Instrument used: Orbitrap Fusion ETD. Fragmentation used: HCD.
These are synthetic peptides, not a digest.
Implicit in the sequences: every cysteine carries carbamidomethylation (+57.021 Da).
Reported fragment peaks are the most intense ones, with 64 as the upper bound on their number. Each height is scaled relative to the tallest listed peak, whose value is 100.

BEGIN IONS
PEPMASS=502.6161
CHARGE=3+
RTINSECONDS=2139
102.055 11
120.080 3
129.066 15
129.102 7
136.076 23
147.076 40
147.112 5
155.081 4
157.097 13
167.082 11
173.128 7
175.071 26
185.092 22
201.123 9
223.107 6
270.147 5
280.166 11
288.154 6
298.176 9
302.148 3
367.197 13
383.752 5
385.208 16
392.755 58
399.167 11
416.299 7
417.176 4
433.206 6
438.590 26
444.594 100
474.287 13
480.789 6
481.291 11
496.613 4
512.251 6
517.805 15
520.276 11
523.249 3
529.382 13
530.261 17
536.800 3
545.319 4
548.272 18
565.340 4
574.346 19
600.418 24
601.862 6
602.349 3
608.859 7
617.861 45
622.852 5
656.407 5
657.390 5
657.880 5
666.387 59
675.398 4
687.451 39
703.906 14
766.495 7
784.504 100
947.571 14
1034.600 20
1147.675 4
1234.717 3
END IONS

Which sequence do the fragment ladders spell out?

A neutral mass of 1504.826 Da follows from the precursor at m/z 502.6161 with charge 3+.

y ions: C-terminus first, starting mass water plus a proton (19.018):
y1 147.112: +128.094 = K
y3 416.299: +269.187 = possibly L/I + R (order not shown)
y4 529.382: +113.083 = L/I
y5 600.418: +71.036 = A
y6 687.451: +87.033 = S
y7 784.504: +97.053 = P
y8 947.571: +163.067 = Y
y9 1034.600: +87.029 = S
y10 1147.675: +113.075 = L/I
y11 1234.717: +87.042 = S
Whole peptide (MH+) minus the last y ion: 271.12 = possibly D + R (order not shown)

Together the steps give <271.12>SLSYPSAL<269.187>K, with each open stretch written as its mass. L is written for L/I.

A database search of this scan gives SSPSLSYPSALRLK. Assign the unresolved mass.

Gap 271.12 -> SSP (271.117)
Gap 269.187 -> RL (269.185)
Whole peptide: calculated 1504.825 Da, measured 1504.826.

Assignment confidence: 99%
Annotation: y1-18 at 129.102 | immonium Y at 136.076 | a2 at 147.076 | y1 at 147.112 | SP-28 internal at 157.097 | SP-18 internal at 167.082 | SL-28 internal at 173.128 | b2 at 175.071 | SP internal at 185.092 | SL internal at 201.123 | SLS-18 internal at 270.147 | PSL-18 internal at 280.166 | SLS internal at 288.154 | PSL internal at 298.176 | y7-18^2+ at 383.752 | SPSL internal at 385.208 | y7^2+ at 392.755 | y3 at 416.299 | y12^3+ at 444.594 | y8^2+ at 474.287 | prec-18^3+ at 496.613 | y9^2+ at 517.805 | y4 at 529.382 | PSLSY internal at 548.272 | y10-18^2+ at 565.340 | y10^2+ at 574.346 | y5 at 600.418 | y11-18^2+ at 608.859 | y11^2+ at 617.861 | y12-17^2+ at 657.880 | y12^2+ at 666.387 | y6 at 687.451 | y7-18 at 766.495 | y7 at 784.504 | y8 at 947.571 | y9 at 1034.600 | y10 at 1147.675 | y11 at 1234.717